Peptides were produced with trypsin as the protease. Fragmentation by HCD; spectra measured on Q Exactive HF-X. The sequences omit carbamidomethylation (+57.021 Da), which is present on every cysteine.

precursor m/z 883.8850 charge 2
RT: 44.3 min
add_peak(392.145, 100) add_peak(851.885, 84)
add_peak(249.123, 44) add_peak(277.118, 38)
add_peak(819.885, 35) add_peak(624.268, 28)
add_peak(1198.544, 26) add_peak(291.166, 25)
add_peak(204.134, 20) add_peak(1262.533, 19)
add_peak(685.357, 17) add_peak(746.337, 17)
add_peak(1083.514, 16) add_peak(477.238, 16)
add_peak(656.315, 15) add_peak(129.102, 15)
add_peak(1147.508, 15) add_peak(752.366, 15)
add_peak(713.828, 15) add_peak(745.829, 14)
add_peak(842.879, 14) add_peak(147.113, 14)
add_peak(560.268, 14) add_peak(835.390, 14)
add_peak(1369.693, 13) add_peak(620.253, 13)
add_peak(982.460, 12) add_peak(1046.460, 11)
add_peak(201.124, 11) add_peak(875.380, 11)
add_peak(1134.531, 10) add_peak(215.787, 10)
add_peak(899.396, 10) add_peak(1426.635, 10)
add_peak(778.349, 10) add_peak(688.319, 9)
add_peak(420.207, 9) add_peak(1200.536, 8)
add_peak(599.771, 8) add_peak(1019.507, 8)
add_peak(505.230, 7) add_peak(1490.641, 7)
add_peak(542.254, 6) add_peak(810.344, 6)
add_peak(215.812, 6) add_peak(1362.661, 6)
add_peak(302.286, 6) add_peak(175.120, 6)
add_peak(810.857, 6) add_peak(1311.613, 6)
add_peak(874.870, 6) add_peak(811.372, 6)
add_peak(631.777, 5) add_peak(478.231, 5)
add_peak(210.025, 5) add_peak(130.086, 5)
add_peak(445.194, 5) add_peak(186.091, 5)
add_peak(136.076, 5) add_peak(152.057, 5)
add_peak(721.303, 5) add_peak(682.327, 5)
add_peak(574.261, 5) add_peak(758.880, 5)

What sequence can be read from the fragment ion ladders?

The neutral mass is 1765.755 Da for the 2+ precursor at m/z 883.8850.

y ladder, read from the C-terminal end, beginning with water plus a proton (19.018):
y1 147.113: +128.095 = K
y2 204.134: +57.021 = G
y3 291.166: +87.032 = S
y4 420.207: +129.041 = E
y6 624.268: +204.061 = possibly G + M(+15.99)
y7 752.366: +128.098 = K
y8 899.396: +147.030 = M(+15.99)
y9 1046.460: +147.064 = F
y10 1147.508: +101.048 = T
y11 1262.533: +115.025 = D
y13 1490.641: +228.108 = possibly D + L/I, or E + V, or M + P
Remainder from the last y ion to MH+: 276.12 = possibly E + F

b ladder (N-terminus first), start = proton (1.007):
b2 277.118: +276.111 = possibly E + F
b3 392.145: +115.027 = D
b4 505.230: +113.085 = L/I
b5 620.253: +115.023 = D
b6 721.303: +101.050 = T
b ion 1200.536: +479.233 = a gap, not read here

The complement of y 624.268 lies 57.03 from b 1200.536: G
The complement of y 420.207 lies 147.03 from b 1200.536: M(+15.99)

Combined: [276.111 Da]DLDTFM(+15.99)KGM(+15.99)ESGK. These steps give only the mass of each gap. L = Leu or Ile.

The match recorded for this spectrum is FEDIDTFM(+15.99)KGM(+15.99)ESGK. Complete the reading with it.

Gap 276.111 -> FE (276.111)
Peptide mass: 1765.754 Da (calculated).

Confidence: 99%
Fragment annotation:
y1	147.113
y2	204.134
y3	291.166
y4	420.207
y6	624.268
y7	752.366
y8	899.396
y9	1046.460
y10	1147.508
y10++	574.261
y11	1262.533
y11++	631.777
y12++	688.319
y13	1490.641
y13++	745.829
y14++	810.344
b2	277.118
b3	392.145
b4	505.230
b5	620.253
b6	721.303
b10	1200.536
y1-H2O	129.102
y1-NH3	130.086
y6-CH4SO	560.268
y9-CH4SO	982.460
y10-CH4SO	1083.514
y11-CH4SO	1198.544
y11-CH4SO++	599.771
y12-CH4SO++	656.315
y13-CH4SO++	713.828
y14-CH4SO++	778.349
a2	249.123
a4	477.238
precursor-CH4SO++	851.885
precursor-H2O++	874.870
precursor-NH3++	875.380
int DIDT	445.194
y13++ 13C	746.337